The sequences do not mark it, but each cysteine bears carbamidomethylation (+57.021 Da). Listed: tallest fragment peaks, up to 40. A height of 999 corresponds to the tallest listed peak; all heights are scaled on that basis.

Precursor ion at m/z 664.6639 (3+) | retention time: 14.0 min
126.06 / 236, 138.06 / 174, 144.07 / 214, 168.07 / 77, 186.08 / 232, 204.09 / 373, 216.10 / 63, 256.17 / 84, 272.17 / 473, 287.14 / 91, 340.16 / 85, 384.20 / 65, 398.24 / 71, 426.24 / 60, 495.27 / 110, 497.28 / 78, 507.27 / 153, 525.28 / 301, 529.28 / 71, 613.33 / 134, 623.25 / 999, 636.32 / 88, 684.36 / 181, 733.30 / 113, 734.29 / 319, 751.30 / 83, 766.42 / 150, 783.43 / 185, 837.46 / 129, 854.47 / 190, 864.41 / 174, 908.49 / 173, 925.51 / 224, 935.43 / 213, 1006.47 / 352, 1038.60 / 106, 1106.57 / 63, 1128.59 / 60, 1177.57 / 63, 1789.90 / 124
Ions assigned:
| m/z | ion |
|---|---|
| 272.17 | y2 +PR |
| 507.27 | y8-NH3 2+ |
Suggested sequence: M[+15.9949]LPALPS[+79.9663]RVKEELCPR (tentative)
Observed mass: 1990.970 Da

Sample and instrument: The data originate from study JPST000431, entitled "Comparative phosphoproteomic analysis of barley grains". The sample: organism: Hordeum vulgare; material: seed embryo; extract: phosphopeptide enrichment (HAMMOC). The proteins were cleaved with trypsin. The instrument in this experiment was TripleTOF 5600.